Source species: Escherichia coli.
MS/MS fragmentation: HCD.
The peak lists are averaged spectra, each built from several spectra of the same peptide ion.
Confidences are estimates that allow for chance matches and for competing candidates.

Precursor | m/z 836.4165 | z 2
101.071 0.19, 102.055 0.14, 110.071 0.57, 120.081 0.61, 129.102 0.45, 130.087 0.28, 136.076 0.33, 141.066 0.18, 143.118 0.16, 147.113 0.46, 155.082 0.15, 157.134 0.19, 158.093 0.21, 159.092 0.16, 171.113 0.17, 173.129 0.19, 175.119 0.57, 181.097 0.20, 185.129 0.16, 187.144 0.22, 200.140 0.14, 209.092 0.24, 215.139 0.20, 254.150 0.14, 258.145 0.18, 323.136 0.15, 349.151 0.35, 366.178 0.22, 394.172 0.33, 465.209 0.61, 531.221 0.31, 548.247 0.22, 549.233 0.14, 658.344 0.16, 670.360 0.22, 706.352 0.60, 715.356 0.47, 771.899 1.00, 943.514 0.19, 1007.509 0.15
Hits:
* Q[Gln->pyro-Glu]PANATVTAIEM[Oxidation]AVEK 90%
PTMs: cyclisation to pyroglutamate on Q1 and oxidation on M12
Elemental formula: C71H118N18O26S
Calculated mass: 1670.8185 Da
Backbone bonds with an ion: 5 of 15
Protein's organism: Escherichia coli
Stretches of unproven order: Q1-P2, A3-N4, T6-V7, T8-E15
Peak identities: imm E (102.055); y1-H2O (129.102); y1-NH3 (130.087); y1 (147.113); a2 (181.097); b2 (209.092); y2-H2O (258.145); a4 (366.178); b4 (394.172); b5 (465.209); b6-H2O (548.247); b6-NH3 (549.233); y6-CH4SO (658.344); y15-H2O++ (771.899); y9-CH4SO (943.514); y9 (1007.509)